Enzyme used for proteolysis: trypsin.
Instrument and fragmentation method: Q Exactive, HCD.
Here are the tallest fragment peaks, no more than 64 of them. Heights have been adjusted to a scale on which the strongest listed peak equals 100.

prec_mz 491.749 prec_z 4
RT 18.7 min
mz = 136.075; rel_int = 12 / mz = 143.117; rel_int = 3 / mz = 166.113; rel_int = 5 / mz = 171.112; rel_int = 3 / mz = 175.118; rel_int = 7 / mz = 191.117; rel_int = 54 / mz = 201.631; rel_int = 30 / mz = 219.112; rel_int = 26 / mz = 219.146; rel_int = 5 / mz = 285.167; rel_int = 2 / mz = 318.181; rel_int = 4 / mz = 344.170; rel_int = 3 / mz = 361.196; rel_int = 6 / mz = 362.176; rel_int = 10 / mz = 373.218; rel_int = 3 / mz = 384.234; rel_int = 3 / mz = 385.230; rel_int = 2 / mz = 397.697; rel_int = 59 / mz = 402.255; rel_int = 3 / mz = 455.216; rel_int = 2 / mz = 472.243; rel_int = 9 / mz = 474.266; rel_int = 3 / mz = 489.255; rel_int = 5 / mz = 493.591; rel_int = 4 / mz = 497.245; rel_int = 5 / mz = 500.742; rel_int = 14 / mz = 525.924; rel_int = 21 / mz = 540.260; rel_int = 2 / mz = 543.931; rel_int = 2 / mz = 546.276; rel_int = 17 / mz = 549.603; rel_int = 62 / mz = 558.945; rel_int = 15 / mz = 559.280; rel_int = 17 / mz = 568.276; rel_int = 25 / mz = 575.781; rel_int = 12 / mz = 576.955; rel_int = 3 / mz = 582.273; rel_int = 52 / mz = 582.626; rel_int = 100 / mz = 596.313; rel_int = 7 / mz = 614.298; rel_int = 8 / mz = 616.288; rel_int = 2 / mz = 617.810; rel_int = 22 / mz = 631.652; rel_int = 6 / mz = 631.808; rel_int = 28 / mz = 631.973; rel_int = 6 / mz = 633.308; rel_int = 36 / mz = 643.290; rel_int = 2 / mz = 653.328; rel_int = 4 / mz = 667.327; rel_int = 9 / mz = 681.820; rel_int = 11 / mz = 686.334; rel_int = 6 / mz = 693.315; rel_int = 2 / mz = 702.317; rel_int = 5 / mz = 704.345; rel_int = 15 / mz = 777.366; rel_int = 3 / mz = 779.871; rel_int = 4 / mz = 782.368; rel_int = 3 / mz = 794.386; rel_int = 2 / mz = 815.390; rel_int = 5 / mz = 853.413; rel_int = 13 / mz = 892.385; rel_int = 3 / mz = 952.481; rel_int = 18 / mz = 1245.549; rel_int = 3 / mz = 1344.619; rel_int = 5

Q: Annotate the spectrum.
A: 402.255 = y3+, 201.631 = y3++, 794.386 = y7+, 397.697 = y7++, 575.781 = y10++, 681.820 = y12++, 525.924 = y14+++, 549.603 = y15+++, 582.626 = y16+++, 631.652 = y17+++, 219.112 = b2+, 318.181 = b3+, 667.327 = b12++, 385.230 = y3-NH3+, 614.298 = y6-NH3+, 777.366 = y7-NH3+, 892.385 = y8-NH3+, 1344.619 = y12-H2O+, 779.871 = y14-NH3++, 815.390 = y15-NH3++, 191.117 = a2+, 143.117 = int(VA-CO), 171.112 = int(VA), 285.167 = int(AGR), 384.234 = int(VAGR), 136.075 = immonium Y

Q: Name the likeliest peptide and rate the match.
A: AFVAGRPDLQDYGGDRRA
Probability: 99%
Other contenders: n/a
Looks chimeric with: RLSDAERDGYVASGQWR/4 at m/z 492.24, with 175.118 = y1+, 361.196 = y2+, 489.255 = y3+, 546.276 = y4+, 633.308 = y5+, 704.345 = y6+